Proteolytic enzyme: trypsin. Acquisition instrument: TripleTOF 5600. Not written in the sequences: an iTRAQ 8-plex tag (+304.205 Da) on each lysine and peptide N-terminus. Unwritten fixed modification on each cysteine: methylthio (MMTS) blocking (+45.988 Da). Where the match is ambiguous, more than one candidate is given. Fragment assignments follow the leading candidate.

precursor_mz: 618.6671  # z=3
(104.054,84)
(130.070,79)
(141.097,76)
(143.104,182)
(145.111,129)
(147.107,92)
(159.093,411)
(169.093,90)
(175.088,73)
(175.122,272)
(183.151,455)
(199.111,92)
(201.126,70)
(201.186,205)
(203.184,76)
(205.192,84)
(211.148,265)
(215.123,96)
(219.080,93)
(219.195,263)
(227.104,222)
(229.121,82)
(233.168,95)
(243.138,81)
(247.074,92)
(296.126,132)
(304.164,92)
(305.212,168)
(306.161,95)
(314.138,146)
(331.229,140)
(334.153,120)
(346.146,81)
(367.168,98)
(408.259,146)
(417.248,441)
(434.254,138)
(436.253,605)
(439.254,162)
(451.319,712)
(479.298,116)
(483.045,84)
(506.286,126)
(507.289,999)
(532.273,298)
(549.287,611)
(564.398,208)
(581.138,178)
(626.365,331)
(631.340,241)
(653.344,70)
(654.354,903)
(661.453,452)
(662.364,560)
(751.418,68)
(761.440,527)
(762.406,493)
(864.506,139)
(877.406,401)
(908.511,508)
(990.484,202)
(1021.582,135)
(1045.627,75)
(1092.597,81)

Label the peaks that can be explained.
507.289 (b2) | 654.354 (b3) | 436.253 (b1) | 417.248 (y3) | 877.406 (y7) | 626.365 (a3) | 532.273 (y4) | 175.122 (y1) | 631.340 (y5) | 990.484 (y8) | 305.212 (tag ion) | 439.254 (int PLLD) | 408.259 (a1) | 864.506 (b5) | 479.298 (a2) | 304.164 (y2) | 104.054 (immonium M) | 1092.597 (b7) | 751.418 (b4)

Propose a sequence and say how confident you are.
MAFPLLDMVDLER
Assignment confidence: firm, 99%

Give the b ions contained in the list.
b1, b2, b3, b4, b5 and b7.

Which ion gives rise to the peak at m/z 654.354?
m/z: 654.354 | Ion: b3 | Description: the first 3 residues (MAF), charge 1+